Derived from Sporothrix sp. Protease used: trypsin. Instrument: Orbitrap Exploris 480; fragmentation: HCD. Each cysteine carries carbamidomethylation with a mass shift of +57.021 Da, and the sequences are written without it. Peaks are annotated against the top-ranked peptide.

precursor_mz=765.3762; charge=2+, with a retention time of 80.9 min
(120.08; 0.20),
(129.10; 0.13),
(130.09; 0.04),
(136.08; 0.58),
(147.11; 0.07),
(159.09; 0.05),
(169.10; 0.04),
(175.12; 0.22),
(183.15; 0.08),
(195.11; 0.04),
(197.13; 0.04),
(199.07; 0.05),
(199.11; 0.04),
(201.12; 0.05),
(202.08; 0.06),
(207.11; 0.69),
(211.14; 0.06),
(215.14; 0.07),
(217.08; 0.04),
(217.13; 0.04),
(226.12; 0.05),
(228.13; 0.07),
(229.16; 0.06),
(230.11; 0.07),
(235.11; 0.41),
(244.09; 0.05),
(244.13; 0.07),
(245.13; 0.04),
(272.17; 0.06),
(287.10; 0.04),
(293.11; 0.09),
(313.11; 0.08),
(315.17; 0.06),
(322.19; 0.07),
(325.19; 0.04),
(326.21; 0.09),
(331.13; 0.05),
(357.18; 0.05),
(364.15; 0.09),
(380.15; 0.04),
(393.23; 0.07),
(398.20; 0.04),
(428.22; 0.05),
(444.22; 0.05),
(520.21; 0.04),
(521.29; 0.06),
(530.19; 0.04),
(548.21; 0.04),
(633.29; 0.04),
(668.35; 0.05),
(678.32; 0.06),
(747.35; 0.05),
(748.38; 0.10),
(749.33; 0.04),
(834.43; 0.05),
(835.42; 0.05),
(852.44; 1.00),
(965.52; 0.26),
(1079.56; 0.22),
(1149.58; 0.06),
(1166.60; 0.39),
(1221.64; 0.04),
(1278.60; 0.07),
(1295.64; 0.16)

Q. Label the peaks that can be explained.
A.
| m/z | ion |
|---|---|
| 175.12 | y1 |
| 322.19 | y2 |
| 393.23 | y3 |
| 521.29 | y4 |
| 668.35 | y5 |
| 852.44 | y7 |
| 965.52 | y8 |
| 1079.56 | y9 |
| 1166.60 | y10 |
| 1295.64 | y11 |
| 235.11 | b2 |
| 364.15 | b3 |
| 678.32 | b6 |
| 748.38 | y6-NH3 |
| 834.43 | y7-H2O |
| 835.42 | y7-NH3 |
| 1149.58 | y10-NH3 |
| 1278.60 | y11-NH3 |
| 207.11 | a2 |
| 199.07 | internal ES-H2O |
| 201.12 | internal LS |
| 202.08 | internal SN |
| 217.08 | internal ES |
| 217.13 | internal PF-CO |
| 228.13 | internal NL |
| 245.13 | internal PF |
| 293.11 | internal YE |
| 313.11 | internal ESN-H2O |
| 315.17 | internal SNL |
| 331.13 | internal ESN |
| 380.15 | internal YES |
| 120.08 | imm(F) |
| 136.08 | imm(Y) |

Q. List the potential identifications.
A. AYESNLSPFQAFR (near certain)

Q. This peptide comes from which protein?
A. Protein CASP (SEUCBS140593_001479, A0ABP0AYJ0, Sporothrix eucalyptigena), residues 633 to 645; it is shared, with other genes numbering 2.

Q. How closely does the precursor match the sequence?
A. The theoretical m/z is 765.3728, which gives an error of +4.4 ppm.

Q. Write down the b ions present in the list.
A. b2, b3 and b6.